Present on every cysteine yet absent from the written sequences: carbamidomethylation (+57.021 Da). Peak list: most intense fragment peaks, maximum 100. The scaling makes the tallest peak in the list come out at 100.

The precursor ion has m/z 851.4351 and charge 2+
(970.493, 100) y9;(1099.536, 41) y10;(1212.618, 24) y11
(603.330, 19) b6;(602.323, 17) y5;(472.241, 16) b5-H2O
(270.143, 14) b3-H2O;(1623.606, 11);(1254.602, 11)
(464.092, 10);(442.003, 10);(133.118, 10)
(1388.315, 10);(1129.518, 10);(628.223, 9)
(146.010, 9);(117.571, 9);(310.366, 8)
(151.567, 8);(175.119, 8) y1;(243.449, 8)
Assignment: SSLTTLEPVGDIQEGR (prob. 90%)
Chemical formula: C71H120N20O28
Calculated mass: 1700.8581 Da
Error: -1.4 ppm
Cleavages seen: 5 of 15
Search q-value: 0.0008
From protein: C3/C5 convertase (LOC115594248, A0A671VIF6)
Residues: 239-254
Species: Sparus aurata
Precursor neutral mass: 1700.856 Da
Residues the ladder does not order: S1-T5, P8-D11, I12-G15

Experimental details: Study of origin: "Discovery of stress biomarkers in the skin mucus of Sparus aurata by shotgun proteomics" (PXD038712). The sample was prepared from Sparus aurata. Conditions of this sample: material: skin mucus; treatment: hypoxia. The protease used was trypsin. Instrument = Q Exactive.